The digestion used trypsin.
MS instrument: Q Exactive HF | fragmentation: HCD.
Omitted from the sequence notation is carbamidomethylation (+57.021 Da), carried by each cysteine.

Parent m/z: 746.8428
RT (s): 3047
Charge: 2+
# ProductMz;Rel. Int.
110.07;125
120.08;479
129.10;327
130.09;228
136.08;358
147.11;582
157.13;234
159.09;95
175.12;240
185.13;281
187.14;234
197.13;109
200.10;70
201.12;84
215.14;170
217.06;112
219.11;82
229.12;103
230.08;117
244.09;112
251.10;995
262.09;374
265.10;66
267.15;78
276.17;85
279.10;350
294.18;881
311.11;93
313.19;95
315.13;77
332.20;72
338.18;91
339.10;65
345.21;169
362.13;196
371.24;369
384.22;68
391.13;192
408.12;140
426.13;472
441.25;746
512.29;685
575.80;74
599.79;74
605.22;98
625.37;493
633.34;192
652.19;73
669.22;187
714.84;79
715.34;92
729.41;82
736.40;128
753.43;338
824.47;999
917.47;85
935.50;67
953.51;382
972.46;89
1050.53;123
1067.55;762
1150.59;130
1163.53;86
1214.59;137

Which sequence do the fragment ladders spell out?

The precursor has m/z 746.8428 and charge 2+, which gives a neutral mass of 1491.671 Da.

y series, C-terminal end first, starting from the mass of water plus a proton (19.018):
y1 147.11: +128.09 = K
y2 294.18: +147.07 = F
y3 441.25: +147.07 = F
y4 512.29: +71.04 = A
y5 625.37: +113.08 = L/I
y6 753.43: +128.06 = Q
y7 824.47: +71.04 = A
y8 953.51: +129.04 = E
y9 1067.55: +114.04 = N
y10 1214.59: +147.04 = M(+15.99)
From the final y ion to the full peptide (MH+): 278.09 = a gap that may be D + Y, or M + M(+15.99) (this step gives no order)

b series, N-terminal residue first, counted from a proton (1.007):
b2 279.10: +278.09 = a gap that may be D + Y, or F + M, or M + M(+15.99) (this step gives no order)
b3 426.13: +147.03 = M(+15.99)
b5 669.22: +243.09 = a gap that may be D + Q, or E + N, or G + W (this step gives no order)

Together the steps give <gap 278.09>M[Oxidation]NEAQLAFFK, with each open stretch written as its mass. Read L as L or I.

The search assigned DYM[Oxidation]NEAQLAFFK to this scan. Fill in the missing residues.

DY accounts for the 278.09 gap (calc. 278.090).
The peptide's calculated mass is 1491.670 Da.

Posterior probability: 0.99
Peak annotations: 147.11 = y1 +K, 294.18 = y2 +F, 441.25 = y3 +F, 512.29 = y4 +A, 625.37 = y5 +L, 753.43 = y6 +Q, 824.47 = y7 +A, 953.51 = y8 +E, 1067.55 = y9 +N, 1214.59 = y10 +M[Oxidation], 279.10 = b2 +DY, 426.13 = b3 +M[Oxidation], 669.22 = b5 +NE, 129.10 = y1-H2O, 130.09 = y1-NH3, 276.17 = y2-H2O, 736.40 = y6-NH3, 935.50 = y8-H2O, 1050.53 = y9-NH3, 1150.59 = y10-CH4SO, 362.13 = b3-CH4SO, 408.12 = b3-H2O, 605.22 = b5-CH4SO, 652.19 = b5-NH3, 251.10 = a2, 714.84 = prec-CH4SO(2+), 157.13 = int LA-CO, 185.13 = int LA, 200.10 = int AQ, 219.11 = int AF, 244.09 = int NE, 262.09 = int M[Oxidation]N, 311.11 = int YM[Oxidation], 313.19 = int AQL, 315.13 = int NEA, 332.20 = int LAF, 384.22 = int AQLA, 391.13 = int M[Oxidation]NE, 120.08 = imm F, 136.08 = imm Y, 715.34 = prec-CH4SO(2+) isotope